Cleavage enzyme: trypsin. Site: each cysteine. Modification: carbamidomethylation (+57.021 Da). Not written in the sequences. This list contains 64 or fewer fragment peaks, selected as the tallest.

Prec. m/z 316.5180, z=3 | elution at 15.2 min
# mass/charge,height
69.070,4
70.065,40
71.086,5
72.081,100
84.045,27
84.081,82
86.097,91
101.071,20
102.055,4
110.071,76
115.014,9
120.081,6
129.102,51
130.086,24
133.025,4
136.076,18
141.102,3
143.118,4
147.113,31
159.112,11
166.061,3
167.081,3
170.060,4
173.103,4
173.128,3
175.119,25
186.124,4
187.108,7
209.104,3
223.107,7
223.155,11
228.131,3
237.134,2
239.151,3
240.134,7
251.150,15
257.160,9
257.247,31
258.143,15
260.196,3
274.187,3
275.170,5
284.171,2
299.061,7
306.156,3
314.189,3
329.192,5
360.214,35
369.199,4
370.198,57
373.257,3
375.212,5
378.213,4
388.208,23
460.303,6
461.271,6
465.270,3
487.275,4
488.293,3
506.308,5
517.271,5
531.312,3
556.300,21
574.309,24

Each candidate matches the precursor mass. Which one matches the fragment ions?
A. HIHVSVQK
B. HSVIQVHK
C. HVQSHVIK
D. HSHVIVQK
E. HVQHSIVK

It is A, HIHVSVQK.

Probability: 0.99
Interpreted peaks: 72.081 -> imm(V), 84.045 -> imm(Q-17), 84.081 -> imm(K-17), 86.097 -> imm(L/I), 101.071 -> imm(Q), 110.071 -> imm(H), 129.102 -> y1-18, 130.086 -> y1-17, 147.113 -> y1, 159.112 -> int(VS-28), 187.108 -> int(VS), 223.155 -> a2, 237.134 -> int(HV), 251.150 -> b2, 257.160 -> y2-18, 258.143 -> y2-17, 275.170 -> y2, 360.214 -> a3, 370.198 -> b3-18, 388.208 -> b3, 461.271 -> y4, 487.275 -> b4, 556.300 -> b5-18, 574.309 -> b5